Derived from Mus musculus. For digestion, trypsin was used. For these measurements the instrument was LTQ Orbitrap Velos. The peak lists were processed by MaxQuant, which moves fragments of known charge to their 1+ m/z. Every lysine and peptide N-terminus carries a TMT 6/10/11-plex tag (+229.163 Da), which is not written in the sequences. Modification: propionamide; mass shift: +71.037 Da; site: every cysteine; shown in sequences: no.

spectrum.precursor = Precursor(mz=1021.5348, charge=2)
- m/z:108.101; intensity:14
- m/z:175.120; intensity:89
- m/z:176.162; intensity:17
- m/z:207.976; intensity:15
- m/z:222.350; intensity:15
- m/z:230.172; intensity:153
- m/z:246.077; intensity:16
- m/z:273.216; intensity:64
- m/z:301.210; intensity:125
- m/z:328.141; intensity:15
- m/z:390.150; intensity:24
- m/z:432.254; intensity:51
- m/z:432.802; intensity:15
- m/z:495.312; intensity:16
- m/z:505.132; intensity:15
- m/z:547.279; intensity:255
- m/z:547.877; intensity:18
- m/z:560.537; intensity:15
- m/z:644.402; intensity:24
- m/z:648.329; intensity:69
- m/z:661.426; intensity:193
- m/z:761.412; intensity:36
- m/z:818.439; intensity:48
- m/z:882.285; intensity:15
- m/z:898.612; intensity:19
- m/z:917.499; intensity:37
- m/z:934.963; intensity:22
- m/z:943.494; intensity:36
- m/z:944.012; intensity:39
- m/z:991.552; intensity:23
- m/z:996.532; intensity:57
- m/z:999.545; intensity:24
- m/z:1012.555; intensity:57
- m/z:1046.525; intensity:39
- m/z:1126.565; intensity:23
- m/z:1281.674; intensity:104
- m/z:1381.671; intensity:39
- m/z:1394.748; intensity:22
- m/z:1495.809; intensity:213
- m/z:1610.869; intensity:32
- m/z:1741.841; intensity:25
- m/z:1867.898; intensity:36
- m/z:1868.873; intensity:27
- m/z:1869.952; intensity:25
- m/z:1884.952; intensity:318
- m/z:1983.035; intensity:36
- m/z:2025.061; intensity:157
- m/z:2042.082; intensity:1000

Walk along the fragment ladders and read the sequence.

Precursor m/z = 1021.5348, charge = 2+, neutral mass = 2041.055 Da.

y series, C-terminal end first, starting from the mass of water plus a proton (19.018):
y1 175.120: +156.102 = R
y3 661.426: +486.306 = a gap that could be E + K(+229.16)
y 996.532: +335.106 = a stretch that the mass alone does not identify
y 1281.674: +285.142 = a gap that could be E + R, or V + W
y 1394.748: +113.074 = L/I
y 1495.809: +101.061 = T
Mass difference, last y ion to MH+: 546.25 = a stretch that the mass alone does not identify

b series, read from the N-terminus, starting from a proton (1.007):
b1 301.210: +300.203 = A with the terminal +229.16
b2 432.254: +131.044 = M
b3 547.279: +115.025 = D
b4 648.329: +101.050 = T
b5 761.412: +113.083 = L/I
b6 818.439: +57.027 = G
b7 917.499: +99.060 = V
b8 1046.525: +129.026 = E

Together the steps give AMDTLGVE[gap 335.106][gap 486.306]R, with each open stretch written as its mass. L stands for leucine or isoleucine, which have the same mass.

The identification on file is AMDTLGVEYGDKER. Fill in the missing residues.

Gap 335.106 -> YGD (335.112)
Gap 486.306 -> K(tmt)E (486.300)
Total: 2041.056 Da calculated, 2041.055 Da from the precursor.

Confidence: firm
Fragment assignments: 175.120 y1, 230.172 intact tag, 273.216 a1, 301.210 b1, 432.254 b2, 547.279 b3, 644.402 y3-NH3, 648.329 b4, 661.426 y3, 761.412 b5, 818.439 b6, 917.499 b7, 996.532 y6, 1012.555 parent-H2O(2+), 1046.525 b8, 1281.674 y9, 1381.671 b11, 1394.748 y10, 1495.809 y11, 1741.841 y13, 2042.082 parent